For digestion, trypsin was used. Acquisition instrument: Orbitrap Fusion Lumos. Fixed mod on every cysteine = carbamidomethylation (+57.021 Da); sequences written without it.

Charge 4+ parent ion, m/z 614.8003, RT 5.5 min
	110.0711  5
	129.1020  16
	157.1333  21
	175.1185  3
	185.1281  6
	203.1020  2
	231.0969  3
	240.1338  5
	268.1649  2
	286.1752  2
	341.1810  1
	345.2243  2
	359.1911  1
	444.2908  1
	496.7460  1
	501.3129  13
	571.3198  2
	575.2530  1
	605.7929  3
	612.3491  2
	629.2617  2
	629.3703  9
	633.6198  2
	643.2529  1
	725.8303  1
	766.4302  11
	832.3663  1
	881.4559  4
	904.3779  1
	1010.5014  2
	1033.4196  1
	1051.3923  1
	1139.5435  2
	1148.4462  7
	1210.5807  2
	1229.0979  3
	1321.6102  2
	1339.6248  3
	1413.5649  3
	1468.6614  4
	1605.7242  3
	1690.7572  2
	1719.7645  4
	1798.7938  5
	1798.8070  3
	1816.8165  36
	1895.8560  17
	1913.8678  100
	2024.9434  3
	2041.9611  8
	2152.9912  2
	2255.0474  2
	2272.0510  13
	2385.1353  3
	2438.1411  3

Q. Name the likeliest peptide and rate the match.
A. AITEKPPGGHEEAEEDHQGVGLR - 99%

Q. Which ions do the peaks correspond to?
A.
ion	m/z
immonium H	110.0711
a2+	157.1333
y1+	175.1185
b2+	185.1281
int(TE-CO)	203.1020
int(TE)	231.0969
b3-H2O+	268.1649
b3+	286.1752
int(TEK-H2O)	341.1810
y3+	345.2243
int(TEK)	359.1911
y4+	444.2908
y9-H2O++	496.7460
y5+	501.3129
int(PPGGHE)	575.2530
y11++	605.7929
y6-NH3+	612.3491
y6+	629.3703
y13-H2O++	725.8303
y7+	766.4302
y8+	881.4559
y9+	1010.5014
y10+	1139.5435
y11+	1210.5807
y12-H2O+	1321.6102
y12+	1339.6248
y13+	1468.6614
y14+	1605.7242
b16+	1690.7572
y16+	1719.7645
y17-H2O+	1798.8070
y17+	1816.8165
y18-H2O+	1895.8560
y18+	1913.8678
y19-NH3+	2024.9434
y19+	2041.9611
y20-H2O+	2152.9912
y21+	2272.0510
y22+	2385.1353

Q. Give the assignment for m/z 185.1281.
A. You are looking at b2+ at m/z 185.1281, which corresponds to the first 2 residues (AI), charge 1+.

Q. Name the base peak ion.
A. The ion y18+ accounts for m/z 1913.8678: the last 18 residues (PPGGHEEAEEDHQGVGLR), charge 1+.

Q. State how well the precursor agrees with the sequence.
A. By calculation the m/z is 614.8005, which means an error of -0.3 ppm.